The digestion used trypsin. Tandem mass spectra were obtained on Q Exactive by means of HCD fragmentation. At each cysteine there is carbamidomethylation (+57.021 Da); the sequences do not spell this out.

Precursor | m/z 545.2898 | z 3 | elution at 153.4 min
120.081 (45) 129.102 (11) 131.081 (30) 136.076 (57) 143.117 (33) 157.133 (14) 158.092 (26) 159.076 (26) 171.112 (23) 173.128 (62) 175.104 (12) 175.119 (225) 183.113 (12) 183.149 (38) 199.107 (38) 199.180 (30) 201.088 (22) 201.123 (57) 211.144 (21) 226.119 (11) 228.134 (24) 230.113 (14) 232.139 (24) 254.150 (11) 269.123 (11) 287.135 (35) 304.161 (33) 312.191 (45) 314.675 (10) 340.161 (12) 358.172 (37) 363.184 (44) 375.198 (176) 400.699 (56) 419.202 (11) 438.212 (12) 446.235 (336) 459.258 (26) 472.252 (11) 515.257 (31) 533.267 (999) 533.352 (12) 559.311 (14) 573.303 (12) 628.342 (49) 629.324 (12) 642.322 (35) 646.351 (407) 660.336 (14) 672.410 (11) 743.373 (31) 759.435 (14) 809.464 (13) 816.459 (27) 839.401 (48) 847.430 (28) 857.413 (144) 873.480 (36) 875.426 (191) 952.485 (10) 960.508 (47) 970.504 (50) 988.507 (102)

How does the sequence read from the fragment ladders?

Taking the precursor at m/z 545.2898 with its charge of 3+, we get a neutral mass of 1632.848 Da.

Take water plus a proton (19.018) as the start and read the y series from the C-terminus:
y1 175.119: +156.101 = R
y2 304.161: +129.042 = E
y3 375.198: +71.037 = A
y4 446.235: +71.037 = A
y5 533.267: +87.032 = S
y6 646.351: +113.084 = L/I
y7 759.435: +113.084 = L/I
y8 816.459: +57.024 = G
y9 873.480: +57.021 = G
From the last y ion to the intact peptide (MH+): 760.37 = an unread stretch

b ions read from the N-terminal end; the starting point is a proton (1.007):
b2 199.107: +198.100 = a gap that fits P + T (order open)
b3 312.191: +113.084 = L/I
b4 459.258: +147.067 = F
b(n) 573.303: +114.045 = maybe N, or G + G
b(n) 660.336: +87.033 = S
b(n) 875.426: +215.090 = a gap that fits N + T, or Q + S (order open)
b(n) 988.507: +113.081 = L/I

From b 660.336, y 873.480 and the neutral mass: 101.05 = T

That gives <198.100>LF<114.045>STGGLLSAAER; these steps do not settle the rest. I and L are not distinguished.

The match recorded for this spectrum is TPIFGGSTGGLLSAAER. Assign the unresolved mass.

198.100 Da is TP, whose residues add up to 198.100.
114.045 Da is GG, whose residues add up to 114.043.
Calculated mass 1632.847 Da; observed 1632.848 Da.

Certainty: almost certain, 99%
Ion assignments: 120.08 Imm-F; 131.08 int. TG-CO; 158.09 y1-NH3; 159.08 int. TG; 171.11 a2; 173.13 int. LS-CO; 175.12 y1; 183.11 int. LS-H2O; 183.15 int. PI-CO; 199.11 b2; 201.09 int. AE; 201.12 int. LS; 211.14 int. PI; 228.13 int. GGL; 230.11 int. SAA; 287.14 y2-NH3; 304.16 y2; 312.19 b3; 314.68 y6-H2O^2; 358.17 y3-NH3; 375.20 y3; 446.24 y4; 459.26 b4; 472.25 int. PIFGG; 515.26 y5-H2O; 533.27 y5; 573.30 b6; 628.34 y6-H2O; 629.32 y6-NH3; 642.32 b7-H2O; 646.35 y6; 660.34 b7; 743.37 b8-H2O; 759.44 y7; 816.46 y8; 847.43 a10; 857.41 b10-H2O; 873.48 y9; 875.43 b10; 960.51 a11; 970.50 b11-H2O; 988.51 b11